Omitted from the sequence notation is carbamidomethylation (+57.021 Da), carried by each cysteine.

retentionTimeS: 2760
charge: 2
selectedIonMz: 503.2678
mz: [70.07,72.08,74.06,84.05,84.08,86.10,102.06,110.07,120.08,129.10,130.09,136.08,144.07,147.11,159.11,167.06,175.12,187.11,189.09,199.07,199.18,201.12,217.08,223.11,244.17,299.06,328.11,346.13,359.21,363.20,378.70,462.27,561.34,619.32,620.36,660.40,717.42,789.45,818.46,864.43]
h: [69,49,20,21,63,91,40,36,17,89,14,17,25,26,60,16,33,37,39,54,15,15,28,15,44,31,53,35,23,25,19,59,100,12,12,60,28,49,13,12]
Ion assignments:
72.08 → immonium V
74.06 → immonium T
84.05 → immonium E-H2O
102.06 → immonium E
175.12 → y1
189.09 → a2
199.07 → b2-H2O
217.08 → b2
328.11 → b3-H2O
346.13 → b3
363.20 → y3
462.27 → y4
561.34 → y5
660.40 → y6
789.45 → y7
Call: DTEVVVTSR
Est. probability: 90%
Modified residues: none | Monoisotopic mass: 1004.5138 Da | Mass error: +7.2 ppm | Cleavages seen: 6 of 8 | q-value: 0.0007 | From protein: Twinkle mtDNA helicase (Twnk, Q8CIW5) | Precursor neutral mass: 1004.521 Da | Order not shown by the fragments: D1-T2, T7-S8

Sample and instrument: Material from Mus musculus was analysed. Digestion of the proteins employed trypsin. The peptides were measured on Q Exactive Plus.